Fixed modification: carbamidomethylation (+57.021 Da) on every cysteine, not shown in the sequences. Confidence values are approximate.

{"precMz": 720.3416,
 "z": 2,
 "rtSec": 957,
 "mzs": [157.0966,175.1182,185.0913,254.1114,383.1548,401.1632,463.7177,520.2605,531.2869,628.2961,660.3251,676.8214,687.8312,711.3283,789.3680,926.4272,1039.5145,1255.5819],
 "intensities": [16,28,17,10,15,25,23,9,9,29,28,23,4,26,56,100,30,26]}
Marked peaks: 175.1182 = y1 +R, 531.2869 = y4 +QVE, 660.3251 = y5 +E, 789.3680 = y6 +E, 926.4272 = y7 +H, 463.7177 = y7 2+, 1039.5145 = y8 +L, 520.2605 = y8 2+, 1255.5819 = y10 +SQ(deam), 628.2961 = y10 2+, 676.8214 = y11 2+ +P, 185.0913 = b2 +SP, 401.1632 = b4 +SQ(deam), 254.1114 = b3-H2O, 383.1548 = b4-H2O, 157.0966 = a2, 711.3283 = parent-H2O 2+
Sequence: SPSQ(deam)LHEEQVER (prob. 99%)
PTMs: deamidation on Q4 | Molecular formula: C59H94N18O24 | Calculated mass: 1438.6688 Da | Intensity explained: 99% | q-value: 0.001 | Measured neutral mass: 1438.669 Da | Stretches of unproven order: S3-Q4, Q9-E11

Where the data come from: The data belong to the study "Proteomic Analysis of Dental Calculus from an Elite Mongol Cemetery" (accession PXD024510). Recorded for this sample: organism: Homo sapiens; material: dental calculus (archaeological); extract: SP3 protein extraction, trypsin digest. Digestion of the proteins employed trypsin. What were the spectra measured on? Q Exactive.